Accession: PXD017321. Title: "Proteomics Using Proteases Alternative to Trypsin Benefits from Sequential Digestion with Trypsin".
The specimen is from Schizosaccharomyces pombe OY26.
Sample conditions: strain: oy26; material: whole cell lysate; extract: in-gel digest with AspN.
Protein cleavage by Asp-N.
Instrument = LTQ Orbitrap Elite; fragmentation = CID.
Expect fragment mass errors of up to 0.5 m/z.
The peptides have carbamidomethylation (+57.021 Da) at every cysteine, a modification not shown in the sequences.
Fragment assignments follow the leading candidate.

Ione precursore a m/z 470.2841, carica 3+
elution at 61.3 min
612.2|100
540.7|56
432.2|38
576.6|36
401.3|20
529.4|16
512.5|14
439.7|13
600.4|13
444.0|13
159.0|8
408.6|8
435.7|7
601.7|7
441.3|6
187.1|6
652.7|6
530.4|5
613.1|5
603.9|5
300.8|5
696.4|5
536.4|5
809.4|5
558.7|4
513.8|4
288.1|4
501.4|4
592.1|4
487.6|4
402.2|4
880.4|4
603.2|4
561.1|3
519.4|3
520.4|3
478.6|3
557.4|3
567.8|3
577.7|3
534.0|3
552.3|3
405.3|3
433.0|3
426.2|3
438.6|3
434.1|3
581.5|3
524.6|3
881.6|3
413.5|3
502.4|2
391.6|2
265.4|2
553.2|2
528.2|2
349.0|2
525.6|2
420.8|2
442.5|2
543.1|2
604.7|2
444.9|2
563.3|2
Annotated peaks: y2 288.1; y3 401.3; y4 529.4; y5 600.4; y9++ 519.4; y10++ 576.6; y11++ 612.2; y11+++ 408.6; b2 187.1; b5 528.2; b7 696.4; b8 809.4; b8++ 405.3; b9 880.4; a2 159.0; y3 isotope 402.2; y4 isotope 530.4
Peptide call: DAANRPALAKLLR (near certain, 99%)
Modifications: none | Elemental formula: C61H109N21O17 | Calculated monoisotopic mass: 1407.8310 Da | Mass error: -0.4 ppm | Share of listed intensity explained: 47% | Backbone bonds with an ion: 9 of 12 | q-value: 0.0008 | Species: Schizosaccharomyces pombe